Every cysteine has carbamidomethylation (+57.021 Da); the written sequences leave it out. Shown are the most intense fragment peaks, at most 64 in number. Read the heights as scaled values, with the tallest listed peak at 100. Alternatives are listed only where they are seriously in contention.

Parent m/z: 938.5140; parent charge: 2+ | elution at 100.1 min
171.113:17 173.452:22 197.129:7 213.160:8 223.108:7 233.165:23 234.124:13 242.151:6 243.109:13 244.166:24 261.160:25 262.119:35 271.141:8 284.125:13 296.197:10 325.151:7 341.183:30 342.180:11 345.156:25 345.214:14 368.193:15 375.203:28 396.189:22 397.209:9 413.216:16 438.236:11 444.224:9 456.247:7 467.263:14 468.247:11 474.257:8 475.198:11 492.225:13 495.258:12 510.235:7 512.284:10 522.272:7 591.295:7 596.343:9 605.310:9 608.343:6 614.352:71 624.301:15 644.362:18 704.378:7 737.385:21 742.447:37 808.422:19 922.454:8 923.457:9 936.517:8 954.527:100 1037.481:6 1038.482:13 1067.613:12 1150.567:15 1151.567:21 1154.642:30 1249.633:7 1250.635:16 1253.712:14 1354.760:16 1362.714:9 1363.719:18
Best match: IFNFTVSIPDKPGELAK
Confidence in the match: 99%
Modifications: none
Elemental formula: C88H138N20O25
Calculated mass: 1875.0142 Da
Precursor error: -0.4 ppm
Intensity explained: 48%
Backbone bonds with an ion: 9 of 16
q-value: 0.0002
Fragment ions: 614.35 -> y6+, 742.45 -> y7+, 954.53 -> y9+, 1067.61 -> y10+, 1154.64 -> y11+, 1253.71 -> y12+, 1354.76 -> y13+, 261.16 -> b2+, 375.20 -> b3+, 522.27 -> b4+, 596.34 -> y6-H2O+, 936.52 -> y9-H2O+, 605.31 -> b5-H2O+, 704.38 -> b6-H2O+, 233.17 -> a2+, 284.13 -> int. PGE, 341.18 -> int. PDK, 397.21 -> int. PGEL, 438.24 -> int. PDKP, 468.25 -> int. PGELA, 495.26 -> int. PDKPG, 510.24 -> int. FNFT, 624.30 -> int. PDKPGE
Probable co-eluting peptide: VAAGNVLVLDYDGIETPK (2+, m/z 937.50): 171.11 -> b2+, 242.15 -> b3+, 244.17 -> y2+, 345.21 -> y3+, 413.22 -> b5+, 474.26 -> y4+, 512.28 -> b6+, 644.36 -> y6+, 922.45 -> y8+, 1037.48 -> y9+, 1150.57 -> y10+, 1249.63 -> y11+, 1362.71 -> y12+

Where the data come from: Sample from Fusobacterium nucleatum subsp. nucleatum ATCC 23726. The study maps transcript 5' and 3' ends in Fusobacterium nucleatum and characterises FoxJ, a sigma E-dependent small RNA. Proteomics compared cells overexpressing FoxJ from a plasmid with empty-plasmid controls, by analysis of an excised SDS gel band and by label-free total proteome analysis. Experimental condition: strain: ATCC 23726; material: cells; genome: NZ_CP028109.1. Digestion: trypsin. Setup: Orbitrap Fusion, HCD.